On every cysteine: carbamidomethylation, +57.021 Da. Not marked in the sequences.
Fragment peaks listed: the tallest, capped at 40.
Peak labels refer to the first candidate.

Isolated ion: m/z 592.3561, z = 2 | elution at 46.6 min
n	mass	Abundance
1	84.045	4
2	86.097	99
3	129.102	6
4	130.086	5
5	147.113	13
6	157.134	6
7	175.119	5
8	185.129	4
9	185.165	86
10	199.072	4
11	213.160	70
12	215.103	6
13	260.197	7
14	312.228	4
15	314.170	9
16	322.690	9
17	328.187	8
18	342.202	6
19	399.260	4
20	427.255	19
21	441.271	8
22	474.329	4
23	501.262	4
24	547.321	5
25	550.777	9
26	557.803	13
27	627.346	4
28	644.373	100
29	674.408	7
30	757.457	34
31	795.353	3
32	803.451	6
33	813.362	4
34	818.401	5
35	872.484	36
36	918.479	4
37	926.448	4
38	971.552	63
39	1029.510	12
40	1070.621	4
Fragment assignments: {"175.12": "y1 +R", "547.32": "y5", "644.37": "y6 +P", "322.69": "y6²⁺", "757.46": "y7 +L", "872.48": "y8 +D", "971.55": "y9 +V", "1070.62": "y10 +V", "213.16": "b2 +IV", "312.23": "b3 +V", "427.26": "b4 +D", "627.35": "y6-NH3", "185.17": "a2", "399.26": "a4", "215.10": "VD internal", "314.17": "VVD internal", "328.19": "VDL internal", "86.10": "immonium L/I"}
Best candidate: IVVDLPGTTLR
Assignment confidence: very high, 99%
Other contenders: none
Chemical formula: C53H94N14O16; Precursor mass error: +0.4 ppm; Explained intensity: 80%; Bonds covered: 7 of 10; Protein: N-acetylmuramoyl-L-alanine amidase (amiA, P73736); Position in protein: 59-69; Organism: Synechocystis sp.; Measured neutral mass: 1182.698 Da; Order not shown by the fragments: G7-L10

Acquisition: The biological source of the sample is Synechocystis sp. PCC 6803 substr. GT-I. Sample details: strain: PCC 6803 substrain GT-I; material: cells; medium: BG-11; setting: turbidostat photobioreactor, artificial day-night light regime, 7% CO2. The enzyme used for digestion was trypsin. Fragmentation: HCD; instrument: Q Exactive HF.